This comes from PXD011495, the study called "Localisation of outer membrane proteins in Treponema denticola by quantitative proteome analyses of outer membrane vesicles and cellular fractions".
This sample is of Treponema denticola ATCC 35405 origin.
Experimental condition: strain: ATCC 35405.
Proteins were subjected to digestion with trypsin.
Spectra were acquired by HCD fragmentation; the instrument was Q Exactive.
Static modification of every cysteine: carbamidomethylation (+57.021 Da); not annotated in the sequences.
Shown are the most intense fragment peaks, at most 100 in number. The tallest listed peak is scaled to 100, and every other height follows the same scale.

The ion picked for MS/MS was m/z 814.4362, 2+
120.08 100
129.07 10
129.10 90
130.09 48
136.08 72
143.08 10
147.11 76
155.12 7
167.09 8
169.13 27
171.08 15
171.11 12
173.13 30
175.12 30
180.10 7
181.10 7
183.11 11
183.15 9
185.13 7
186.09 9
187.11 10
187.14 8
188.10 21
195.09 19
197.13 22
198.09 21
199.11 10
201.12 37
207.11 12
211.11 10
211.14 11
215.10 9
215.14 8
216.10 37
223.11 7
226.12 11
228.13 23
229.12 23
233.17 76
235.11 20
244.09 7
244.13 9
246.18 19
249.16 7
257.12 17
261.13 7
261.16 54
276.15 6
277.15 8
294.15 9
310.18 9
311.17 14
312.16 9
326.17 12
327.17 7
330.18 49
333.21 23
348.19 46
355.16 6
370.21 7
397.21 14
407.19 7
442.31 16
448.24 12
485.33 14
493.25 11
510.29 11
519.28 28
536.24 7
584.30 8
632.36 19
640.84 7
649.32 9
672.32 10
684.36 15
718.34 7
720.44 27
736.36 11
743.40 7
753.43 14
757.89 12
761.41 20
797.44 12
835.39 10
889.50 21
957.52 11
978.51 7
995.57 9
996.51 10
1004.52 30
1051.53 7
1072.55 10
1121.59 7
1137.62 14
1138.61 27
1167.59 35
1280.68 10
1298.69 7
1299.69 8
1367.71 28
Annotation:
- 147.11: y1 +K
- 246.18: y2 +V
- 333.21: y3 +S
- 448.24: y4 +D
- 519.28: y5 +A
- 632.36: y6 +I
- 761.41: y7 +E
- 889.50: y8 +K
- 1004.52: y9 +D
- 1167.59: y10 +Y
- 584.30: y10++
- 1280.68: y11 +L
- 640.84: y11++
- 1367.71: y12 +S
- 684.36: y12++
- 757.89: y13++ +F
- 261.16: b2 +IF
- 348.19: b3 +S
- 996.51: b8
- 129.10: y1-H2O
- 130.09: y1-NH3
- 743.40: y7-H2O
- 330.18: b3-H2O
- 233.17: a2
- 173.13: internal-SL-CO
- 183.11: internal-SL-H2O
- 185.13: internal-IA
- 187.11: internal-SV
- 201.12: internal-SL
- 207.11: internal-FS-CO
- 235.11: internal-FS
- 244.13: internal-DK
- 407.19: internal-YDK
- 536.24: internal-YDKE
- 120.08: imm F
- 136.08: imm Y
Shortlist:
  IFSLYDKEIADSVK: confident
PTMs: none; Elemental formula: C75H118N16O24; Theoretical neutral mass: 1626.8505 Da; Precursor error: +4.5 ppm; Explained intensity: 57%; Cleavages seen: 13 of 13; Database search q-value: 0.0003; Neutral mass: 1626.858 Da